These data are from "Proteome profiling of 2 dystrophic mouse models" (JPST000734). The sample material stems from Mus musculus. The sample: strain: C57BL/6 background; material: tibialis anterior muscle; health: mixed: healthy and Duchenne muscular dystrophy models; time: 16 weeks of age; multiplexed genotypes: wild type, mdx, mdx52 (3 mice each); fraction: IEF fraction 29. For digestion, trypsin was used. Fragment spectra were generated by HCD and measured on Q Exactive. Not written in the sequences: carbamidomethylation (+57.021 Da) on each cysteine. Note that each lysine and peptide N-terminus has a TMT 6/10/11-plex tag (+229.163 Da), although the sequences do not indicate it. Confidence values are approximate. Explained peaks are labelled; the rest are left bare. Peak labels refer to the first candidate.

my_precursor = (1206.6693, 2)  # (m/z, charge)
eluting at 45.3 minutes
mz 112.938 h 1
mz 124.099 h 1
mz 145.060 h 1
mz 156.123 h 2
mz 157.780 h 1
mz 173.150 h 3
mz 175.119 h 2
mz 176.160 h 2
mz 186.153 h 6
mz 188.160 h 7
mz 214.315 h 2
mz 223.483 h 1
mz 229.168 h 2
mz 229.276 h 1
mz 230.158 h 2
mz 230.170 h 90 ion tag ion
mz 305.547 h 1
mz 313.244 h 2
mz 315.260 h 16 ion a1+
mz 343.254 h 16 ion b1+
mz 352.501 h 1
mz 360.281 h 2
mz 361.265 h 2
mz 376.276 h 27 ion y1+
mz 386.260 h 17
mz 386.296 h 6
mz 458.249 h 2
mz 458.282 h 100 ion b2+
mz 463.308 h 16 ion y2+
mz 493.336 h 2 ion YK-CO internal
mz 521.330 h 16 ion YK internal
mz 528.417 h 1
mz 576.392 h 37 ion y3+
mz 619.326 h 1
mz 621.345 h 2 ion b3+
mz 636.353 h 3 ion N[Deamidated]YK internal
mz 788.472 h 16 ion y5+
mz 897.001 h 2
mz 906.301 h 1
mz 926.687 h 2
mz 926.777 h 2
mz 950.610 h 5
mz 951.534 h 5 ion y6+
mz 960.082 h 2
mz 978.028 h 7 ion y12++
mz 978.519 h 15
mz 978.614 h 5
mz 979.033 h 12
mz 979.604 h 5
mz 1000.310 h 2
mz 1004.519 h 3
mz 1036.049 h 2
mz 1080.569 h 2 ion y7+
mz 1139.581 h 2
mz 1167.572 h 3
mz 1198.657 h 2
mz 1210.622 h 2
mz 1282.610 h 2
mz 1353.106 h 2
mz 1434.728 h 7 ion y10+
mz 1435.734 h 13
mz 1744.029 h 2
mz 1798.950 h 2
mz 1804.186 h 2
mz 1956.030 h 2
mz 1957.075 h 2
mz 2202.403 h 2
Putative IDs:
1) LN[Deamidated]YKPQEEYPDLSK: 99%
Modified residues: deamidation on N2 | Chemical formula: C102[13C]12H177N20[15N]3O33 | Calculated monoisotopic mass: 2411.3193 Da | Mass error: +2.0 ppm | Explained intensity: 68% | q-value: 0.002 | Protein match: Creatine kinase M-type (Ckm, P07310) | Position in protein: 12-25 | Organism: Mus musculus | Precursor neutral mass: 2411.324 Da